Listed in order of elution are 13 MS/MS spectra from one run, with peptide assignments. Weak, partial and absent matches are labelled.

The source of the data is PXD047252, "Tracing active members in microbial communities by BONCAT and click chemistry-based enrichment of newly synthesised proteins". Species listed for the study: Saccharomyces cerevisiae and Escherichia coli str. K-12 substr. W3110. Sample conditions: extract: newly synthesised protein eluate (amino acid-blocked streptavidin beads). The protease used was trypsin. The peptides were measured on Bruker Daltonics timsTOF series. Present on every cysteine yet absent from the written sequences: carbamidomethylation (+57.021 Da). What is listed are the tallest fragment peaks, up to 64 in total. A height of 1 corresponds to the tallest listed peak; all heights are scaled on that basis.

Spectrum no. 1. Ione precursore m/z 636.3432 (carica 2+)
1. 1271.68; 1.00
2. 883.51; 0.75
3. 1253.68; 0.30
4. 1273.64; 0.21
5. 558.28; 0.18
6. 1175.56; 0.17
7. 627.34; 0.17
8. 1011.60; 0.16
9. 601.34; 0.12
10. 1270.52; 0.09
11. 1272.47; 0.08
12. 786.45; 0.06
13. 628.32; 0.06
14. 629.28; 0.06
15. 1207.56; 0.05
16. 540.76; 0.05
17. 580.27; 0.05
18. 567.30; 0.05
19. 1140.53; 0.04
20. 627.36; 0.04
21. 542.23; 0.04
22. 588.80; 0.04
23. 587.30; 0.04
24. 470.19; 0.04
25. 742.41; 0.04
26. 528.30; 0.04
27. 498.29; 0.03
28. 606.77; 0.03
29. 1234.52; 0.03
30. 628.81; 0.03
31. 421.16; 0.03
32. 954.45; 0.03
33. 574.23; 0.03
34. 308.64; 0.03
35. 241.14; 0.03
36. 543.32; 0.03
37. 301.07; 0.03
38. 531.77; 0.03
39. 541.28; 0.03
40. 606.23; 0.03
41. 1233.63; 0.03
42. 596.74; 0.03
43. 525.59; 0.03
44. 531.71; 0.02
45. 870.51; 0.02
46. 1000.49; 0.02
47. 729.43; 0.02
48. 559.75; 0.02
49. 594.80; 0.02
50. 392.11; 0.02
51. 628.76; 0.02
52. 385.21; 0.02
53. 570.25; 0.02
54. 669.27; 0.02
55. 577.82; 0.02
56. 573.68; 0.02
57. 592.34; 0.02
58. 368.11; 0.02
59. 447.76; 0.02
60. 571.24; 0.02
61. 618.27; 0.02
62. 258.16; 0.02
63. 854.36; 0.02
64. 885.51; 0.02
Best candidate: EMKPGKGGQLAR, probability 75%; alternatively none of these, probability 25%
Measured neutral mass: 1270.672 Da
Assignments: 601.34 -> y6+; 627.34 -> precursor-H2O++; 729.43 -> y7+; 786.45 -> y8+; 883.51 -> y9+; 1011.60 -> y10+; 1271.68 -> precursor+

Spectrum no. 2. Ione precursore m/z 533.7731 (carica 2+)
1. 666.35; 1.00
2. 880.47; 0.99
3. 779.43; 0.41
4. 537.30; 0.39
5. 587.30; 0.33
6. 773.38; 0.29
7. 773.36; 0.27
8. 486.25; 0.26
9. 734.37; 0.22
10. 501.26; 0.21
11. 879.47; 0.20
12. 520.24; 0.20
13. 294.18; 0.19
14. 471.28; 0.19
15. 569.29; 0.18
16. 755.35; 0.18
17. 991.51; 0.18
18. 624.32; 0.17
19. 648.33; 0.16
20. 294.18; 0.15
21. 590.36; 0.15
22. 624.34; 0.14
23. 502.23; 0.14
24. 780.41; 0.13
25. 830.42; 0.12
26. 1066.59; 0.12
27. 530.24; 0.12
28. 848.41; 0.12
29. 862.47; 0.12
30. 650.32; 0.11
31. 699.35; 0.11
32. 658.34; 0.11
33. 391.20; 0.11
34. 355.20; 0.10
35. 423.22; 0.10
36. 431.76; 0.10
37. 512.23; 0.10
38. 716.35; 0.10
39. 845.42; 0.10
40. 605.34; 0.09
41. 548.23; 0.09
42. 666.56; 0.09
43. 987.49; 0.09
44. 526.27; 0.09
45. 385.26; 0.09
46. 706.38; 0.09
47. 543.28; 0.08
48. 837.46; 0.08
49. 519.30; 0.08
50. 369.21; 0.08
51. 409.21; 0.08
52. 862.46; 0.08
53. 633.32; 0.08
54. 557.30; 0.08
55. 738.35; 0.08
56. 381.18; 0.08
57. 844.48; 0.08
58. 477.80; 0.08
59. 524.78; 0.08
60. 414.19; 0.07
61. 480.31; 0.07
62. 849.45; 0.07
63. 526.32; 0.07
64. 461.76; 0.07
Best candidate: ADLTEKYVQ, probability 90%
Chemical formula: C47H75N11O17 | Calculated monoisotopic mass: 1065.5342 Da | Mass error: -2.4 ppm | Protein's organism: Escherichia coli | Measured neutral mass: 1065.532 Da
Assignments: 409.21 -> y3+; 512.23 -> b5-H2O+; 524.78 -> precursor-H2O++; 530.24 -> b5+; 537.30 -> y4+; 648.33 -> y5-H2O+; 658.34 -> b6+; 666.35 -> y5+; 862.47 -> y7-H2O+; 880.47 -> y7+

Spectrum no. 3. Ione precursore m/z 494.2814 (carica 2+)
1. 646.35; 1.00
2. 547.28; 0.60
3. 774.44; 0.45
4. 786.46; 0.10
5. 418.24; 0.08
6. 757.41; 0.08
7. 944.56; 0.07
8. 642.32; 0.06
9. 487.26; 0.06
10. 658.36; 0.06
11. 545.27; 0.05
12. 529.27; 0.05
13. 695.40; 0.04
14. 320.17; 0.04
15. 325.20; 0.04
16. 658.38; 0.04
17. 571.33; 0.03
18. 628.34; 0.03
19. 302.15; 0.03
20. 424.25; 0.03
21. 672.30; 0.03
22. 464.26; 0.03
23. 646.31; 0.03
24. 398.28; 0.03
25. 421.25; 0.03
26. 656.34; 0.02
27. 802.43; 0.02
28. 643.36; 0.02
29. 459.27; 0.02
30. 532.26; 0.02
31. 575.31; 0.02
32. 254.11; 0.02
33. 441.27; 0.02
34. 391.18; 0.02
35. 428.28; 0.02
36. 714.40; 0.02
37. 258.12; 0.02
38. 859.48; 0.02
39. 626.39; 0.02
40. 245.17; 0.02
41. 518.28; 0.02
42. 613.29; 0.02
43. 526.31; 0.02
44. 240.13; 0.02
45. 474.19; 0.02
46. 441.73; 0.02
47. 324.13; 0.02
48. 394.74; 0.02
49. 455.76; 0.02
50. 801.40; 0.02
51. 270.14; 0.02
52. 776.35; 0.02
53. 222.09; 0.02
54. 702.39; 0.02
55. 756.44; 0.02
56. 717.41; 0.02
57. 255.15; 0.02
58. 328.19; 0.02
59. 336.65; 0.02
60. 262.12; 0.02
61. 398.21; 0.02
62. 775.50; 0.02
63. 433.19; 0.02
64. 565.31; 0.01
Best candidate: (+43.01)-GIKVEVSGR, probability 80%; alternatively none of these, probability 20%
Measured neutral mass: 986.548 Da
Assignments: 302.15 -> y3-NH3+; 418.24 -> y4+; 424.25 -> b4-NH3+; 441.27 -> b4+; 529.27 -> y5-H2O+; 547.28 -> y5+; 628.34 -> y6-H2O+; 646.35 -> y6+; 757.41 -> y7-NH3+; 774.44 -> y7+

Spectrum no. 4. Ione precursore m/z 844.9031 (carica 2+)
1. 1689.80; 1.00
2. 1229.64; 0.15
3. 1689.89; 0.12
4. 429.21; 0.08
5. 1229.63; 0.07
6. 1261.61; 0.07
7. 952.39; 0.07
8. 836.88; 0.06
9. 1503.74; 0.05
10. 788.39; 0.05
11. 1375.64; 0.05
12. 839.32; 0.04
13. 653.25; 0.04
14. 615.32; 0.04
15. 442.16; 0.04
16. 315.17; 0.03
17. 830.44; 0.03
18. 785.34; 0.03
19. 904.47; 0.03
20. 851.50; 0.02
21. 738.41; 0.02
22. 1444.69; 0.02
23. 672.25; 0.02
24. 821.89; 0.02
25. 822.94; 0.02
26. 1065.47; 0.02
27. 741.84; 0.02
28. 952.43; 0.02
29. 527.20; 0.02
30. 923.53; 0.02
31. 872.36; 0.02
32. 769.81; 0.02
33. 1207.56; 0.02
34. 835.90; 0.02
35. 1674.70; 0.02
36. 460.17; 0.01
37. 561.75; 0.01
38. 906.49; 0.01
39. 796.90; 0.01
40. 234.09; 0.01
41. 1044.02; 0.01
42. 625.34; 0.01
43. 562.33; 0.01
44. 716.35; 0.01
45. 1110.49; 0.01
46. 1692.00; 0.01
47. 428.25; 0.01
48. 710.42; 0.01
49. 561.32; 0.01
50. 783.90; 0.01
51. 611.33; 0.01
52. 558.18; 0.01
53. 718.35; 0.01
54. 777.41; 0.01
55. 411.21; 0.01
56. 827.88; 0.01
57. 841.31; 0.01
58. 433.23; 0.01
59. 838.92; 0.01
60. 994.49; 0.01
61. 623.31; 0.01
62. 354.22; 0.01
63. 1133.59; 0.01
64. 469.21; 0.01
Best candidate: ADGSEPDLSQQALTEK, probability 70%; alternatively none of these, probability 30%
Measured neutral mass: 1687.792 Da
Assignments: 442.16 -> b5-H2O+; 460.17 -> b5+; 561.32 -> y5+; 615.32 -> y11++; 672.25 -> b7+; 785.34 -> b8+; 835.90 -> precursor-H2O++; 872.36 -> b9+; 904.47 -> y8+; 1110.49 -> b11-H2O+; 1229.64 -> y11+

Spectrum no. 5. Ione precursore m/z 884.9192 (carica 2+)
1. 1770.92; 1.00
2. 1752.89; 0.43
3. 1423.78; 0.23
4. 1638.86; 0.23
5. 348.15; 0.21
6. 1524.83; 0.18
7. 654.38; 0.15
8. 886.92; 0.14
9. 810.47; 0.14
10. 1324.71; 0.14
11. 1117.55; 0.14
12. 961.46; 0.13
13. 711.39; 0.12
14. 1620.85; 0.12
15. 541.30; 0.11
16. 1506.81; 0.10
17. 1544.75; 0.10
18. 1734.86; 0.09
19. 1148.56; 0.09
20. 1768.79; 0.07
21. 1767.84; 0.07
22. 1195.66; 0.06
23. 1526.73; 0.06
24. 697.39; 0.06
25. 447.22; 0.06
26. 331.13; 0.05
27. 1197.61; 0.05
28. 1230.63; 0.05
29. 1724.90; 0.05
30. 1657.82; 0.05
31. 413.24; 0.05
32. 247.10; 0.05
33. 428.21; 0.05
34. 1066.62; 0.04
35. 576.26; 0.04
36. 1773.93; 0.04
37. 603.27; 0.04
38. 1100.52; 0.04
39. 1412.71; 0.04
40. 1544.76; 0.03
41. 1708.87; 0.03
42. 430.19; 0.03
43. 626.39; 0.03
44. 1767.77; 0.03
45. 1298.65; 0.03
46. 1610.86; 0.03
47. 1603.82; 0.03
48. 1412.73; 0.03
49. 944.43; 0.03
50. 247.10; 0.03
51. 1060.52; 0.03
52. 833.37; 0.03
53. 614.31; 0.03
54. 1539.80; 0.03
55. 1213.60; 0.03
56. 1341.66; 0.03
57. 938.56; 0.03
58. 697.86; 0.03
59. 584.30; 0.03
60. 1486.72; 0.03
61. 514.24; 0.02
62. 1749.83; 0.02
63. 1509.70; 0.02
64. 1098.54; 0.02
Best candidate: TAFETAPQYEGKIGEQ, probability 60%; alternatively none of these, probability 40%
Measured neutral mass: 1767.824 Da
Assignments: 428.21 -> y4-H2O+; 603.27 -> b6-H2O+; 614.31 -> y6-NH3+; 1148.56 -> y10+

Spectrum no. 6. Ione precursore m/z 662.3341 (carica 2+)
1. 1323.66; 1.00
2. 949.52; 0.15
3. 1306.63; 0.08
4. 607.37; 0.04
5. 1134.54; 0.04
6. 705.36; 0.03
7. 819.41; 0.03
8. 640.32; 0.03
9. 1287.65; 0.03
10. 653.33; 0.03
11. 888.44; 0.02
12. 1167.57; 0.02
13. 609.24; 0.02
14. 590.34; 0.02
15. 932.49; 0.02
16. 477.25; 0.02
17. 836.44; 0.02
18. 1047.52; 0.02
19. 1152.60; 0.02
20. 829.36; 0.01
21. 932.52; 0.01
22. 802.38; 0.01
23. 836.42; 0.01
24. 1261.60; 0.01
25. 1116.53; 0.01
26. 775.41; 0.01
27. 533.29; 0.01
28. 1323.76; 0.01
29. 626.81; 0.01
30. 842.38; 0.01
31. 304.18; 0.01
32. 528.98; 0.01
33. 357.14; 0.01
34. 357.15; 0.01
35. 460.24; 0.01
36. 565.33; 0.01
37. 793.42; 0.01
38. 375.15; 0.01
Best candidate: ATSDLNDLYRR, probability 90%
Chemical formula: C55H90N18O20 | Calculated monoisotopic mass: 1322.6579 Da | Mass error: -3.2 ppm | Protein's organism: Escherichia coli | Measured neutral mass: 1322.654 Da
Assignments: 357.14 -> b4-H2O+; 375.15 -> b4+; 477.25 -> y3-NH3+; 590.34 -> y4-NH3+; 607.37 -> y4+; 626.81 -> y10++; 653.33 -> precursor-H2O++; 705.36 -> y5-NH3+; 819.41 -> y6-NH3+; 836.44 -> y6+; 932.49 -> y7-NH3+; 949.52 -> y7+; 1047.52 -> y8-NH3+; 1134.54 -> y9-NH3+; 1323.66 -> precursor+

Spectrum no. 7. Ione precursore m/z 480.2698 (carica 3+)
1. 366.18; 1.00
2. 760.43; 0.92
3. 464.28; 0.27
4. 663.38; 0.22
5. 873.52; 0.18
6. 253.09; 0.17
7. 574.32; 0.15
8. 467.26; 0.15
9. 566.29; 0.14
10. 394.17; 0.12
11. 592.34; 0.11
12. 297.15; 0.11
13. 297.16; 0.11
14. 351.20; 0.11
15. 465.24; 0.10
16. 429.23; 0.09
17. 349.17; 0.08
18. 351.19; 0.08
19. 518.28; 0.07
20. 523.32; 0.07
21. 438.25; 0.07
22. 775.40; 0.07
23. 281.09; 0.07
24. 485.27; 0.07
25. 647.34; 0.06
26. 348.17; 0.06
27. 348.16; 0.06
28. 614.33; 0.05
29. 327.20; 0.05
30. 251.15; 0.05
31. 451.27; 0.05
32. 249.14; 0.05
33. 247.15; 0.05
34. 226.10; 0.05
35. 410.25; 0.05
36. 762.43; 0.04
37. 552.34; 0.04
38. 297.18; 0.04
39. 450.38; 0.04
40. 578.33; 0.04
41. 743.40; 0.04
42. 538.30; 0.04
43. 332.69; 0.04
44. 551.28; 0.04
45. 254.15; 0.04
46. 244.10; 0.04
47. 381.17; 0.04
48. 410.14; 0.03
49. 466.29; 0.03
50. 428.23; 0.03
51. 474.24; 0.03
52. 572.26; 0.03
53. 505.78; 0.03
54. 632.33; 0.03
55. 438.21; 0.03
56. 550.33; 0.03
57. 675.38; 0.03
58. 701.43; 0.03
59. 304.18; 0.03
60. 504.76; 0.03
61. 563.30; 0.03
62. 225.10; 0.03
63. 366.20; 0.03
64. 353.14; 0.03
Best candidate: TVIDHIPAQIGFK, probability 99%
Chemical formula: C67H107N17O18 | Calculated monoisotopic mass: 1437.7980 Da | Mass error: -7.2 ppm | Protein's organism: Escherichia coli | Measured neutral mass: 1437.788 Da
Assignments: 297.15 -> internal-PAQ; 351.20 -> y3+; 429.23 -> b4+; 464.28 -> y4+; 465.24 -> internal-VIDH; 467.26 -> internal-PAQIG; 538.30 -> a5+; 563.30 -> y10++; 566.29 -> b5+; 592.34 -> y5+; 614.33 -> internal-PAQIGF; 663.38 -> y6+; 743.40 -> y7-NH3+; 760.43 -> y7+; 873.52 -> y8+

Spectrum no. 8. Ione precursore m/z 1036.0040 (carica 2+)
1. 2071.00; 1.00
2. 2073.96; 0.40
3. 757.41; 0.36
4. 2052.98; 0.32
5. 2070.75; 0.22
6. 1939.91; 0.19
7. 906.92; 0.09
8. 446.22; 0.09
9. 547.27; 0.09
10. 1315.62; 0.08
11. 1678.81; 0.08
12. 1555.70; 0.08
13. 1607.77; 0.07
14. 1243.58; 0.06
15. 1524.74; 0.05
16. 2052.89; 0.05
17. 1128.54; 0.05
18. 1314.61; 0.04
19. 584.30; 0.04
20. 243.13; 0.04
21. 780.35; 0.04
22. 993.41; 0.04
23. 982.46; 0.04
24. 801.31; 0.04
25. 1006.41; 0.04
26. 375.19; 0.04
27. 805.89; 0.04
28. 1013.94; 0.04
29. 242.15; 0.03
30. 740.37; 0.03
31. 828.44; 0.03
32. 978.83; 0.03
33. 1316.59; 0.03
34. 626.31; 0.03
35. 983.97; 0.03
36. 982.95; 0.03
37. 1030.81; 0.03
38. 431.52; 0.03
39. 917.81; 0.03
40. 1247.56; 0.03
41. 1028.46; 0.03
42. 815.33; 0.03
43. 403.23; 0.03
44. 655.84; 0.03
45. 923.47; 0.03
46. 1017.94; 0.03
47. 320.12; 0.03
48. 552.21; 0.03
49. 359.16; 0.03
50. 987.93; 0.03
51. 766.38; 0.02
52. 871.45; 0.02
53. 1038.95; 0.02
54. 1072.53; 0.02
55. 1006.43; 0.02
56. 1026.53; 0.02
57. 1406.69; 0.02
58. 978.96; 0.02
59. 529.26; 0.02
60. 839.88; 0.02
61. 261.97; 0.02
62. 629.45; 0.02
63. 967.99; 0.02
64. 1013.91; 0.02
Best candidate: NQLEVMREQDAPITADQL, probability 99%
Chemical formula: C86H143N25O32S | Calculated monoisotopic mass: 2070.0052 Da | Mass error: -5.7 ppm | Protein's organism: Escherichia coli | Measured neutral mass: 2069.993 Da
Assignments: 242.15 -> y2-H2O+; 375.19 -> y3+; 446.22 -> y4+; 529.26 -> y5-H2O+; 547.27 -> y5+; 584.30 -> b5+; 626.31 -> internal-PITADQ; 740.37 -> y7-NH3+; 757.41 -> y7+; 828.44 -> y8+; 871.45 -> b7+; 982.46 -> b8-H2O+; 1128.54 -> b9+; 1243.58 -> b10+; 1314.61 -> b11+; 1524.74 -> b13+; 1607.77 -> b14-H2O+; 1678.81 -> b15-H2O+; 1939.91 -> b17+; 2071.00 -> precursor+

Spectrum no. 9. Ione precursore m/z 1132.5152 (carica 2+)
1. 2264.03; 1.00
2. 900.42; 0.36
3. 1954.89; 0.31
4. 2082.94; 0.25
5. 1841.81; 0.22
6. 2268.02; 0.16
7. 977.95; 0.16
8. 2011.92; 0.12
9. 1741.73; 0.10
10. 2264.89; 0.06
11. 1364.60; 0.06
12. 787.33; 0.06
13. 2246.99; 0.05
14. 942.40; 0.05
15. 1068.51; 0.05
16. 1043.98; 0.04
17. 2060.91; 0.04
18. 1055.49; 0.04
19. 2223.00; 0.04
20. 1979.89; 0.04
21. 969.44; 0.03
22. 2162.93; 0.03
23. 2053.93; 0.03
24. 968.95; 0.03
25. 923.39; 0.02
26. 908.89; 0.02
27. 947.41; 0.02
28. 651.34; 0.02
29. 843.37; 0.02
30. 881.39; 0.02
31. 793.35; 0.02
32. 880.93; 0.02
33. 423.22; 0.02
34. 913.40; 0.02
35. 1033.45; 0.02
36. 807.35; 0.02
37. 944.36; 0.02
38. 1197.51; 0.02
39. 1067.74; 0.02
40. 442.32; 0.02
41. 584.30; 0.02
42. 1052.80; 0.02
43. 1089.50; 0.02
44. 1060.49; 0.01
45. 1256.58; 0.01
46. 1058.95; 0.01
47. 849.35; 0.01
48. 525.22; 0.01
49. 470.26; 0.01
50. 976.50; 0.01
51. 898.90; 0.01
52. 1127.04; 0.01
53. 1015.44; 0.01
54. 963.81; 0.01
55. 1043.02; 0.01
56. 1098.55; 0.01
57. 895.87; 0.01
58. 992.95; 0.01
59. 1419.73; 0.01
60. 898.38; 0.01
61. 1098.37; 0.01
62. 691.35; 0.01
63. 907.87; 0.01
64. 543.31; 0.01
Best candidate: AHEGSTGFIPAGMDGNAEVIGAY, probability 90%
Chemical formula: C98H146N26O34S | Calculated monoisotopic mass: 2263.0215 Da | Mass error: -2.5 ppm | Protein's organism: Escherichia coli | Measured neutral mass: 2263.016 Da
Assignments: 423.22 -> y4+; 651.34 -> y6+; 787.33 -> b8+; 807.35 -> b17++; 900.42 -> b9+; 968.95 -> b20-H2O++; 969.44 -> b20-NH3++; 977.95 -> b20++; 1033.45 -> b22-NH3++; 1068.51 -> b11+; 1256.58 -> b13+; 1364.60 -> y14+; 1841.81 -> b19+; 1954.89 -> b20+; 2011.92 -> b21+; 2082.94 -> b22+; 2264.03 -> precursor+

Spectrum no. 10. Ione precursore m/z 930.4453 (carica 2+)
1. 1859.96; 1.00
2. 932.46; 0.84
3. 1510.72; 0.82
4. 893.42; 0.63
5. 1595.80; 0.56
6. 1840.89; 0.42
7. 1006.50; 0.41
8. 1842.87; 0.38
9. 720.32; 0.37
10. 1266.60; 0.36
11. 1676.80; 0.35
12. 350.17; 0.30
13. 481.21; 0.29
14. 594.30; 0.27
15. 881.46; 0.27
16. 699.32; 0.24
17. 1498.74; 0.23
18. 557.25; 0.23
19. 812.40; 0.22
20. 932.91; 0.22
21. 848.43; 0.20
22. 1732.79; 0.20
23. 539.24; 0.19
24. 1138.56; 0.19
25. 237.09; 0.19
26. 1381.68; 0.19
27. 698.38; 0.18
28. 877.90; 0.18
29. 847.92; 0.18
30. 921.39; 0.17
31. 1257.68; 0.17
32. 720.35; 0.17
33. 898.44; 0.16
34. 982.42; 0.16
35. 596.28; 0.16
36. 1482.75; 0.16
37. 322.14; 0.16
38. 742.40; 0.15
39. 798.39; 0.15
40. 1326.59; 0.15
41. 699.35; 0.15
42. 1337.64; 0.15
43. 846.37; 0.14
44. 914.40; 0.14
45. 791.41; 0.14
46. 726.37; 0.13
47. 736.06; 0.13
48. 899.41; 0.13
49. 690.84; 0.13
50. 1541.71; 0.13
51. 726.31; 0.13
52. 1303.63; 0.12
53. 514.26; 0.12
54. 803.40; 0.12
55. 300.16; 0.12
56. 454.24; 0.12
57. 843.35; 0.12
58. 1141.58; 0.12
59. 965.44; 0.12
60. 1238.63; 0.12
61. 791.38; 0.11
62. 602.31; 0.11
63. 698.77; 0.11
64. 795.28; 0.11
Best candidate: IGEQEYFDKGVLMIAM(+15.99), probability 99%
Chemical formula: C83H130N18O26S2 | Calculated monoisotopic mass: 1858.8845 Da | Mass error: -4.5 ppm | Protein's organism: Escherichia coli | Measured neutral mass: 1858.876 Da
Assignments: 237.09 -> y2+; 300.16 -> b3+; 350.17 -> y3+; 481.21 -> y4+; 539.24 -> b5-H2O+; 557.25 -> b5+; 594.30 -> y5+; 720.32 -> b6+; 803.40 -> b14-H2O++; 812.40 -> b14++; 847.92 -> b15++; 848.43 -> b15++ 13C; 898.44 -> precursor-CH4SO++; 982.42 -> b8+; 1266.60 -> b11+; 1303.63 -> y11+; 1510.72 -> b13+

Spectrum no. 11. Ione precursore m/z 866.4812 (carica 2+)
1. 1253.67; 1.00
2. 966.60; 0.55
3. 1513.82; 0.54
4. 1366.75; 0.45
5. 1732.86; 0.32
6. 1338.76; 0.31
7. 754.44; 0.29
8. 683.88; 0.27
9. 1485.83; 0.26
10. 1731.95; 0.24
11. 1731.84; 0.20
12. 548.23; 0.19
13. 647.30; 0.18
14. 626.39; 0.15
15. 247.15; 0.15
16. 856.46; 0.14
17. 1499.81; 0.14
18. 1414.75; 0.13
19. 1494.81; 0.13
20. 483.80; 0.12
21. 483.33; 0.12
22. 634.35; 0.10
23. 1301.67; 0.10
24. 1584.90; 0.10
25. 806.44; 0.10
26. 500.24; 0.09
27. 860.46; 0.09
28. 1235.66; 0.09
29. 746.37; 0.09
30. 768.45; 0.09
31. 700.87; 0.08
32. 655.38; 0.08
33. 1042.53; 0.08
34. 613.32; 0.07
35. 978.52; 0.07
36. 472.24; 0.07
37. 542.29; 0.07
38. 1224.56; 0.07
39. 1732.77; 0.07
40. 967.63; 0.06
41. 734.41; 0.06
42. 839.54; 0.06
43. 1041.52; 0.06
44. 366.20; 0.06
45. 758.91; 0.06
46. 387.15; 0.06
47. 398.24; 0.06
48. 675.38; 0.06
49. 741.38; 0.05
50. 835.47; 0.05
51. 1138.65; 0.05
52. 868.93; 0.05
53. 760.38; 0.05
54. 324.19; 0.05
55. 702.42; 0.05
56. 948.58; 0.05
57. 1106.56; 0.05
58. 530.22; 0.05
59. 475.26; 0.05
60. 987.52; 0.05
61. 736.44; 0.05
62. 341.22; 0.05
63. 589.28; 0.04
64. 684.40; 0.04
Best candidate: VLGDKIQLVGDDLFVT, probability 90%
Chemical formula: C79H130N18O25 | Calculated monoisotopic mass: 1730.9455 Da | Mass error: +1.4 ppm | Protein's organism: Escherichia coli | Measured neutral mass: 1730.948 Da
Assignments: 341.22 -> internal-QLV; 366.20 -> y3+; 387.15 -> internal-VGDD; 398.24 -> internal-QLVG; 483.80 -> b9++; 626.39 -> b6+; 683.88 -> b13++; 736.44 -> b7-H2O+; 754.44 -> b7+; 948.58 -> b9-H2O+; 966.60 -> b9+; 978.52 -> y9+; 1106.56 -> y10+; 1138.65 -> b11+; 1235.66 -> b12-H2O+; 1253.67 -> b12+; 1338.76 -> a13+; 1366.75 -> b13+; 1485.83 -> a14+; 1513.82 -> b14+; 1731.95 -> precursor+

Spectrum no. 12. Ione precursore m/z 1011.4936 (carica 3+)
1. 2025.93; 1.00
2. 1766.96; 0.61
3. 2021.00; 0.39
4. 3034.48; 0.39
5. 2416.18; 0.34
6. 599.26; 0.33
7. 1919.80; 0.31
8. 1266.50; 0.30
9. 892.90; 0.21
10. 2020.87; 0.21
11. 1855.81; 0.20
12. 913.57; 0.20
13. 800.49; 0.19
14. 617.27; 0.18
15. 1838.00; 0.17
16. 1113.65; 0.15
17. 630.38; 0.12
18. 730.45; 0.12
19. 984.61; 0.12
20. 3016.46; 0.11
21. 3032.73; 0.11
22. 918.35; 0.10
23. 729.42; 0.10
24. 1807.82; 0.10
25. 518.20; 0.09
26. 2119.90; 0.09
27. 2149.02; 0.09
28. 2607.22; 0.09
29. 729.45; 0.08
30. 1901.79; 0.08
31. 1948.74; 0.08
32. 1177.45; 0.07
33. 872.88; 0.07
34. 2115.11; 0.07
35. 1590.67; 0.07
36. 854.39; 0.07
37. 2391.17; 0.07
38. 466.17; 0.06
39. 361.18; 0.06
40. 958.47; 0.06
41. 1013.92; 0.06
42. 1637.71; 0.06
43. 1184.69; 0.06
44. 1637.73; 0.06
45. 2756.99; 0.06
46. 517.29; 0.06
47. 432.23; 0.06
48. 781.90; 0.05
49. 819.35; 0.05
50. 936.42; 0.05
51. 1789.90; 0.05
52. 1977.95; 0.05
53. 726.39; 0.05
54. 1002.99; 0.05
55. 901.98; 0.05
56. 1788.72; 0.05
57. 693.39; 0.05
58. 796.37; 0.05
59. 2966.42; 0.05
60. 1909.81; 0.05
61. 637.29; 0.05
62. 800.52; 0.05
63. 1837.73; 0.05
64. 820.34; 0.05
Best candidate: (+43.01)-GMNTAVGDEGGYAPNLGSNAEALAVIAEAVK, probability 35%; alternatively none of these, probability 65%
Measured neutral mass: 3031.459 Da
Assignments: 517.29 -> y5+; 518.20 -> b5+; 599.26 -> b6-H2O+; 617.27 -> b6+; 630.38 -> y6+; 693.39 -> y14++; 729.45 -> y7+; 800.49 -> y8+; 913.57 -> y9+; 918.35 -> b9+; 984.61 -> y10+; 1113.65 -> y11+; 1177.45 -> b12-H2O+; 1184.69 -> y12+; 1266.50 -> b13+; 1590.67 -> b16+; 1766.96 -> y18+; 1838.00 -> y19+; 1901.79 -> b20-H2O+; 1919.80 -> b20+; 2115.11 -> y22+; 2119.90 -> b22+; 2416.18 -> y25+

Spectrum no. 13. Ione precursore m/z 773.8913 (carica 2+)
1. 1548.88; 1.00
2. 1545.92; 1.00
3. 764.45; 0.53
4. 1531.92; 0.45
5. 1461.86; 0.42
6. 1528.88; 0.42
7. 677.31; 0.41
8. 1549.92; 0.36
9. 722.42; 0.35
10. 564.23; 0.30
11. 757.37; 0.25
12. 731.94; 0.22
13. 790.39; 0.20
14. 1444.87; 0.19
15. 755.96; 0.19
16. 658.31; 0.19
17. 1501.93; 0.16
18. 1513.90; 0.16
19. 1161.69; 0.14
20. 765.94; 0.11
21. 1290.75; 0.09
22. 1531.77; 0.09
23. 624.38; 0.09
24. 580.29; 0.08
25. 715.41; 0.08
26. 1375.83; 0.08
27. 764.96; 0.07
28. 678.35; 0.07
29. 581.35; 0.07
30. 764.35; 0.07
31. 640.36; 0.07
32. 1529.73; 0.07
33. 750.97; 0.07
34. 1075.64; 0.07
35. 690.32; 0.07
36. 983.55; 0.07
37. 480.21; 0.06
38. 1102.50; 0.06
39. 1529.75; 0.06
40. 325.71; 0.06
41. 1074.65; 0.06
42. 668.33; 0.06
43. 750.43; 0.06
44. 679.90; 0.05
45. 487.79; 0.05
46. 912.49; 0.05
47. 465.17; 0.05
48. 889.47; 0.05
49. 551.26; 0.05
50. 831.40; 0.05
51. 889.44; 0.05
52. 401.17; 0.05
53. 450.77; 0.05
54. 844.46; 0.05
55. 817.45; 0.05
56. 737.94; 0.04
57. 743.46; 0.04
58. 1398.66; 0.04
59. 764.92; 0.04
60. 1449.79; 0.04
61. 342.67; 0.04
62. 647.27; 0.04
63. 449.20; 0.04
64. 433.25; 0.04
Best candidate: DAYDVLIVGSGPAGAAA, probability 70%; alternatively none of these, probability 30%
Measured neutral mass: 1545.768 Da
Assignments: 465.17 -> b4+; 564.23 -> b5+; 658.31 -> y9+; 677.31 -> b6+; 757.37 -> y10+; 790.39 -> b7+; 889.47 -> b8+; 983.55 -> y12+